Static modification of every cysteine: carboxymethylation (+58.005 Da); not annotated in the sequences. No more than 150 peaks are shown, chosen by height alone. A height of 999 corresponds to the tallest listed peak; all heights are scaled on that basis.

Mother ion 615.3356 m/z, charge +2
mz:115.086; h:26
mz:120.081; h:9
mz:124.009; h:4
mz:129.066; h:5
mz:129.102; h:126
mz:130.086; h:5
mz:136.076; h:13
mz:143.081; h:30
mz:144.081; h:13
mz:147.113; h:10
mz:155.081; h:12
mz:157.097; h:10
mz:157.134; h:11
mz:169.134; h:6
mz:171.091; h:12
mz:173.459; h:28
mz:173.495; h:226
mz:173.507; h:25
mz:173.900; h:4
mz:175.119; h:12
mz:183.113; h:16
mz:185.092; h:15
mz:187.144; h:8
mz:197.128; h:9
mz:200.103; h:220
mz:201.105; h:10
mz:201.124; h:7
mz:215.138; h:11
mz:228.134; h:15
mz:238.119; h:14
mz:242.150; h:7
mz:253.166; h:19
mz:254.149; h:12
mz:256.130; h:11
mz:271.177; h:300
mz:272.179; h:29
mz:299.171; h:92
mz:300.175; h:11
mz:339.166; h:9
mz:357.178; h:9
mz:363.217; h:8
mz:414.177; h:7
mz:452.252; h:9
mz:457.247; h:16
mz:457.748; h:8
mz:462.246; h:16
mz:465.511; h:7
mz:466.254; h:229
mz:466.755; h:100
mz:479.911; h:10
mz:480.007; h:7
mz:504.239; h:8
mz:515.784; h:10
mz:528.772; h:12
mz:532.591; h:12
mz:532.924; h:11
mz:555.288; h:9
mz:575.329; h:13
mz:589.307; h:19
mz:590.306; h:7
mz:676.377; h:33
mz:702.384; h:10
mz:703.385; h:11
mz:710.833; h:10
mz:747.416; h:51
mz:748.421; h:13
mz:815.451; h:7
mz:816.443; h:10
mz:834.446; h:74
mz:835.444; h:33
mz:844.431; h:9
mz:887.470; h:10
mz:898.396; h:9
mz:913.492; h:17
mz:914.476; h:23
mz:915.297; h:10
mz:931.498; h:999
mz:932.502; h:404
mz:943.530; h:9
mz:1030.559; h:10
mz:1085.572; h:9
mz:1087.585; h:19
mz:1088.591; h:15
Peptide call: AAGVPSATITWR
Match confidence: 99%
Elemental formula: C55H88N16O16; Monoisotopic mass: 1228.6564 Da; Intensity explained: 83%; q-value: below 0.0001; Precursor neutral mass: 1228.657 Da
Assigned peaks: 931.498 y8; 932.502 y8 M+1; 271.177 a4; 466.254 y8(2+); 200.103 b3; 129.102 GV-CO internal; 466.755 y8(2+) M+1; 299.171 b4; 834.446 y7; 747.416 y6; 676.377 y5; 835.444 y7 M+1; 143.081 b2; 272.179 a4 M+1; 115.086 a2; 914.476 y8-NH3; 1087.585 y10; 913.492 y8-H2O; 457.247 y8-H2O(2+); 462.246 y3; 1088.591 y10 M+1; 185.092 PS internal; 228.134 AGV internal; 238.119 PSA-H2O internal; 575.329 y4; 748.421 y6 M+1; 175.119 y1; 254.149 GVP internal; 215.138 TI internal; 300.175 b4 M+1; 256.130 PSA internal; 1030.559 y9; 157.097 GV internal; 515.784 y9(2+); 201.105 b3 M+1; 816.443 y7-H2O; 197.128 VP internal; 357.178 PSAT internal; 187.144 TI-CO internal; 457.748 y8-H2O(2+) M+1; 169.134 VP-CO internal; 129.066 AG internal

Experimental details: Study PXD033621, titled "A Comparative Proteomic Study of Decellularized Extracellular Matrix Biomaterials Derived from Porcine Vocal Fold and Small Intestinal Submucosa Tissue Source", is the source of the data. Sampled organism(s): Sus scrofa. Recorded for this sample: material: vocal fold; treatment: native (not decellularized). The digest was prepared with trypsin. Instrument | Orbitrap Fusion.